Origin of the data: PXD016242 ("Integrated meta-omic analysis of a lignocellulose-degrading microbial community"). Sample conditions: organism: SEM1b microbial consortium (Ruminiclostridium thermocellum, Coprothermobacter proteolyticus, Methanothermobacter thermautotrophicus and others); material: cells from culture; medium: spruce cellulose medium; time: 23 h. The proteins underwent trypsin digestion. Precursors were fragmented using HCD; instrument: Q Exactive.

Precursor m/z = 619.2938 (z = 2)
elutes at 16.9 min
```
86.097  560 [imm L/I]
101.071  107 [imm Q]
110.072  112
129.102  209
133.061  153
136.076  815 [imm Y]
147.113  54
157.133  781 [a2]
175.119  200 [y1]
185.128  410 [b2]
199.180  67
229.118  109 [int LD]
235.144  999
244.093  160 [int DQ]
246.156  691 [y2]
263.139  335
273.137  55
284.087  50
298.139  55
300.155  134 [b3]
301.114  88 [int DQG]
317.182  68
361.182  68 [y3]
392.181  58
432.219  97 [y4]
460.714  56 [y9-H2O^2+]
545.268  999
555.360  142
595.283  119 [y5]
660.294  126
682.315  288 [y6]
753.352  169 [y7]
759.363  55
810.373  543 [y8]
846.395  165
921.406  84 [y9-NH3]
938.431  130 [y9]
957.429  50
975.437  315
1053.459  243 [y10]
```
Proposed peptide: ALDQGASYADAR (high)
Modifications: none
Molecular formula: C51H80N16O20
Matched intensity: 59%
Bonds covered: 10 of 11
Source protein: LmbIH (COPRO5265_0061, B5Y6N6)
Protein's organism: Coprothermobacter proteolyticus
Observed mass: 1236.573 Da
Residues the ladder does not order: A1-L2